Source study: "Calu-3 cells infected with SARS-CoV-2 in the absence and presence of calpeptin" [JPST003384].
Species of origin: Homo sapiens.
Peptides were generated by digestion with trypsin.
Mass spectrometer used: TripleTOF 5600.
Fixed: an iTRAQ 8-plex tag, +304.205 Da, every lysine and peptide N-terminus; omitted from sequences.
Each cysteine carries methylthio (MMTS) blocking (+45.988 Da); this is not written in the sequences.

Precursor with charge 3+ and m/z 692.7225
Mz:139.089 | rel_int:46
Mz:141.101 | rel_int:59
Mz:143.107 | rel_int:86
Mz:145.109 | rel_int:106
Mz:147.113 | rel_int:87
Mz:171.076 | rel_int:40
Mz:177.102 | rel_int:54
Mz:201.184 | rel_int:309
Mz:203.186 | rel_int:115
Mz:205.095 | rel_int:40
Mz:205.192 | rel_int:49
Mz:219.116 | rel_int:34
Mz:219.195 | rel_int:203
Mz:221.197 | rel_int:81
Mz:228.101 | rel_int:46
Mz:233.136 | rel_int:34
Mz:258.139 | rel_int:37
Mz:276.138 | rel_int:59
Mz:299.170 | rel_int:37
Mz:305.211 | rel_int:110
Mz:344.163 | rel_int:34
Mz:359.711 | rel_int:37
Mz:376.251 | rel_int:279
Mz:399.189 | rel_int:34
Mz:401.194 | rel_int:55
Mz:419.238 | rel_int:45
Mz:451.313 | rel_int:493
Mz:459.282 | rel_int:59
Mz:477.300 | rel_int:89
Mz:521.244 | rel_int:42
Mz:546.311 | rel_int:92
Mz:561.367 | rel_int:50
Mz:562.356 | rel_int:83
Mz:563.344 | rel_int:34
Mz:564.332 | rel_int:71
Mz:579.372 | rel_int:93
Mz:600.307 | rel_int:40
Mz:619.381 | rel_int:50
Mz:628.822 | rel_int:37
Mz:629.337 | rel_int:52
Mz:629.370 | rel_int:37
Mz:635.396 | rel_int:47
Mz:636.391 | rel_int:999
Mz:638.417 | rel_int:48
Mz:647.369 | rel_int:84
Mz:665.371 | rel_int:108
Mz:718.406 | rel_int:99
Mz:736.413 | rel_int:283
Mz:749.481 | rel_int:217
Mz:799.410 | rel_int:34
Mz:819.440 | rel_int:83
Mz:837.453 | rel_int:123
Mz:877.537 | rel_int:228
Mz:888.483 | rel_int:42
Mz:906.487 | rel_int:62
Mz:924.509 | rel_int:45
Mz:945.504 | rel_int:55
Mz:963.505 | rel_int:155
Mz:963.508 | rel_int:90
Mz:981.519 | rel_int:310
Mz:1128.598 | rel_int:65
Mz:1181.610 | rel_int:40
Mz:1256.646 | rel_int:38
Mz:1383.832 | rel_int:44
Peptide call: ATSTATSGFAGAIGQK (secure)
PTMs: only the fixed ones; Theoretical neutral mass: 2075.1472 Da; Precursor error: -0.8 ppm; Protein: Peroxisomal multifunctional enzyme type 2 (HSD17B4, P51659); Protein's organism: Homo sapiens; Measured neutral mass: 2075.146 Da; Order not fixed by the main ion series: none
Labelled peaks: int GF-CO at 177.102 | int GF at 205.095 | int IGQ at 299.170 | intact tag at 305.211 | b1+ at 376.251 | y1+ at 451.313 | b2-H2O+ at 459.282 | b2+ at 477.300 | b3-H2O+ at 546.311 | y2-H2O+ at 561.367 | y2-NH3+ at 562.356 | b3+ at 564.332 | y2+ at 579.372 | y3-NH3+ at 619.381 | y3+ at 636.391 | b4-H2O+ at 647.369 | b4+ at 665.371 | b5-H2O+ at 718.406 | b5+ at 736.413 | y4+ at 749.481 | b6-H2O+ at 819.440 | b6+ at 837.453 | y6+ at 877.537 | b7-H2O+ at 906.487 | b7+ at 924.509 | b8-H2O+ at 963.505 | b8+ at 981.519 | b9+ at 1128.598 | b10-H2O+ at 1181.610 | b11+ at 1256.646